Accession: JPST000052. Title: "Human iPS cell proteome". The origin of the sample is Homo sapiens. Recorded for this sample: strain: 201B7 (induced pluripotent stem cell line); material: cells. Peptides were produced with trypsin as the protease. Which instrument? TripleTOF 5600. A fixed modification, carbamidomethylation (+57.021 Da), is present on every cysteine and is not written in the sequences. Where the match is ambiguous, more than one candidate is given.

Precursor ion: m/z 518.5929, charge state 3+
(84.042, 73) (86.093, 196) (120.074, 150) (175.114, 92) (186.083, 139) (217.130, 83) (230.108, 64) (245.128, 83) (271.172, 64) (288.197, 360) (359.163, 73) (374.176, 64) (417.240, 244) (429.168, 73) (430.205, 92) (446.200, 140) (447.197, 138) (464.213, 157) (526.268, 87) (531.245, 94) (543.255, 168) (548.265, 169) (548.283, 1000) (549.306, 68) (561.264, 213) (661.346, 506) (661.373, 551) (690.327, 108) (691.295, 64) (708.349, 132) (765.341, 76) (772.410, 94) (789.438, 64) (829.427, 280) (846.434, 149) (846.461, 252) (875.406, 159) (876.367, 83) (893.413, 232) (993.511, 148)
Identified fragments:
ion	m/z
immonium L/I	86.093
internal-PF	245.128
y2-NH3+	271.172
internal-IME	374.176
y3+	417.240
internal-PFGQ	430.205
b4-H2O+	446.200
b4+	464.213
b5-H2O+	543.255
y4+	548.283
b5+	561.264
y5+	661.373
b6-H2O+	690.327
b6-NH3+	691.295
b6+	708.349
y6-NH3+	772.410
y6+	789.438
y7-NH3+	829.427
y7+	846.461
b8-H2O+	875.406
b8+	893.413
y8+	993.511
Rank 1: QTFSPFGQIMEIR (confidence 99%)
PTMs: none; Theoretical neutral mass: 1552.7708 Da; Share of listed intensity explained: 65%; Cleavages seen: 7 of 12; Measured neutral mass: 1552.757 Da